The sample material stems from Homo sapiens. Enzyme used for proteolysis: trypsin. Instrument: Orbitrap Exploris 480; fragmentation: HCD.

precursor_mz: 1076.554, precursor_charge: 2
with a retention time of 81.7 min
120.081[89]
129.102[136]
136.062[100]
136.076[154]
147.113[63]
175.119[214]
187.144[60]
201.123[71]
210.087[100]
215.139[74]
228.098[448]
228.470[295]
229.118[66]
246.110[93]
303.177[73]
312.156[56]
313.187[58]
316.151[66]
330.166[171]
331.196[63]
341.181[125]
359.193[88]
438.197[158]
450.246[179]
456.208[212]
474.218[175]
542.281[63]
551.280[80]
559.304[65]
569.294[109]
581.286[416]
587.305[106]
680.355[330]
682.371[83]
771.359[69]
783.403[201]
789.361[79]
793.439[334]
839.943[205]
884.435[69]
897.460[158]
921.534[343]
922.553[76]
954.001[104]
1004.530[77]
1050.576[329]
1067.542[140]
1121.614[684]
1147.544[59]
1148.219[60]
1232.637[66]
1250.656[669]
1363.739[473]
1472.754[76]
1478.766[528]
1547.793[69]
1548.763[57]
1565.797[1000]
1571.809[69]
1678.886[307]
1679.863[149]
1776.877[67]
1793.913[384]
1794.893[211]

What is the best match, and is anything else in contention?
{"GSTLDLSDLEAEKLVMFQR": "99%"}

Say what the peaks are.
120.08 -> immonium F | 175.12 -> y1 | 187.14 -> int(TL-CO) | 201.12 -> int(LS) | 215.14 -> int(TL) | 228.10 -> b3-H2O | 229.12 -> int(LD) | 246.11 -> b3 | 303.18 -> y2 | 312.16 -> int(TLD-H2O) | 316.15 -> int(DLS) | 330.17 -> int(TLD) | 331.20 -> a4 | 341.18 -> b4-H2O | 359.19 -> b4 | 450.25 -> y3 | 456.21 -> b5-H2O | 474.22 -> b5 | 559.30 -> a6 | 569.29 -> b6-H2O | 581.29 -> y4 | 587.31 -> b6 | 680.36 -> y5 | 682.37 -> y11 2+ | 771.36 -> b8-H2O | 783.40 -> y13 2+ | 789.36 -> b8 | 793.44 -> y6 | 839.94 -> y14 2+ | 884.44 -> b9-H2O | 897.46 -> y15 2+ | 921.53 -> y7 | 954.00 -> y16 2+ | 1004.53 -> y17 2+ | 1050.58 -> y8 | 1067.54 -> prec-H2O 2+ | 1121.61 -> y9 | 1232.64 -> y10-H2O | 1250.66 -> y10 | 1363.74 -> y11 | 1472.75 -> b14 | 1478.77 -> y12 | 1547.79 -> y13-H2O | 1548.76 -> y13-NH3 | 1565.80 -> y13 | 1571.81 -> b15 | 1678.89 -> y14 | 1776.88 -> y15-NH3 | 1793.91 -> y15

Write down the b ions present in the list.
b3, b4, b5, b6, b8, b14 and b15.